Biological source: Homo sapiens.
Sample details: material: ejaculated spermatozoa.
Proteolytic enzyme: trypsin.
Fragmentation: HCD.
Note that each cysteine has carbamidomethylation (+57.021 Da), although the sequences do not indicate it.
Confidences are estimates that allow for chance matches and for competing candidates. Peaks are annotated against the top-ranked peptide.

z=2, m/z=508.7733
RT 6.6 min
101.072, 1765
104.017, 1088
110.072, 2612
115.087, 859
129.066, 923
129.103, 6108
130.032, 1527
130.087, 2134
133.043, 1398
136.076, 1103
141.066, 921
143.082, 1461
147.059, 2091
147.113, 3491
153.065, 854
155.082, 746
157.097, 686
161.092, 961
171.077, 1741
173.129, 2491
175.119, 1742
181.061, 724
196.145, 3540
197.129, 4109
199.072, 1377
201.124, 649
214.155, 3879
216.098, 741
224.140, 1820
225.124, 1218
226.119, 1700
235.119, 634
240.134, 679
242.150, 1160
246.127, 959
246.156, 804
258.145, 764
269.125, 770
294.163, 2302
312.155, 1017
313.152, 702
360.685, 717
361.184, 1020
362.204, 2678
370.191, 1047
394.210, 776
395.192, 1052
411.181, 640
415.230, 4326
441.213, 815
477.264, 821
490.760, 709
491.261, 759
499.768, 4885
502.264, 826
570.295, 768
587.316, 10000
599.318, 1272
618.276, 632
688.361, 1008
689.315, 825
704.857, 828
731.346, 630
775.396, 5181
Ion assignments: 147.113 y1 +K | 362.204 y3 +SQ | 587.316 y5 +PQ | 294.163 y5^2 | 688.361 y6 +T | 775.396 y7 +S | 242.150 b2 +QL | 129.103 y1-18 | 130.087 y1-17 | 258.145 y2-17 | 224.140 b2-18 | 225.124 b2-17 | 312.155 b3-17 | 101.072 a1 | 214.155 a2 | 499.768 p-18^2 | 173.129 internal-LS-28 | 201.124 internal-LS | 216.098 internal-QS | 226.119 internal-PQ | 313.152 internal-PQS | 441.213 internal-PQSQ
Putative peptide: QLSTPQSQK, probability 99%
Chemical formula: C42H73N13O16
Calculated monoisotopic mass: 1015.5298 Da
Precursor mass error: +2.2 ppm
Observed mass: 1015.532 Da
Order taken from the database: Q1-L2, P5-Q6, S7-Q8